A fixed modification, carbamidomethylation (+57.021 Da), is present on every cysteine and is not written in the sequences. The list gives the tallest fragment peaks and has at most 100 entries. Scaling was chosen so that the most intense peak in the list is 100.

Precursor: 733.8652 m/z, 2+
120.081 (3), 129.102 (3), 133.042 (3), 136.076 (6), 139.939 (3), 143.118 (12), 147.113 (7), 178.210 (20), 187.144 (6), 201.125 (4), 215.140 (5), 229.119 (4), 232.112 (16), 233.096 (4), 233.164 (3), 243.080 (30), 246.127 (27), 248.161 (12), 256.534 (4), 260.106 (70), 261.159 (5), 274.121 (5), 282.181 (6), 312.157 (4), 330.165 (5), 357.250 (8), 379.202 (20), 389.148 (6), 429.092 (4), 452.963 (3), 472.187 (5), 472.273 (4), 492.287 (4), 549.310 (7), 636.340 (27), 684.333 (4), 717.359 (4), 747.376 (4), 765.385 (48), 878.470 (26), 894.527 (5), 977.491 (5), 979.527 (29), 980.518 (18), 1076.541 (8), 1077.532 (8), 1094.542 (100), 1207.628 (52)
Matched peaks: 147.11 [y1 +K], 248.16 [y2 +T], 379.20 [y3 +M], 492.29 [y4 +I], 549.31 [y5 +G], 636.34 [y6 +S], 765.39 [y7 +E], 878.47 [y8 +I], 1094.54 [y10 +DT], 1207.63 [y11 +I], 684.33 [y12++ +C], 260.11 [b2 +VC], 129.10 [y1-H2O], 747.38 [y7-H2O], 1076.54 [y10-H2O], 232.11 [a2], 187.14 [int. TI-CO], 201.13 [int. ID-CO], 215.14 [int. TI], 229.12 [int. ID], 233.10 [int. MT], 246.13 [int. CI-CO], 274.12 [int. CI], 312.16 [int. IDT-H2O], 330.17 [int. IDT], 389.15 [int. CID], 133.04 [imm C(cam)]
Leading candidate: VCIDTIESGIMTK [firm]
Calculated monoisotopic mass: 1465.7157 Da | Error: +0.1 ppm | Backbone bonds with an ion: 11 of 12 | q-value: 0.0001 | Species: Trichoplusia ni | Observed mass: 1465.716 Da

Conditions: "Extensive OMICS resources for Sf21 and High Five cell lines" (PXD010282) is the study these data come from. The study covers Spodoptera frugiperda and Trichoplusia ni. Sample conditions: strain: High Five; material: cells; extract: tryptic peptides, high pH reversed-phase prefractionated; method: MaxQuant Andromeda peak list, HCD FTMS. The peptides come from proteins digested with trypsin. These are deconvoluted peaks, so an ion of higher charge, the precursor included, can appear at its 1+ m/z.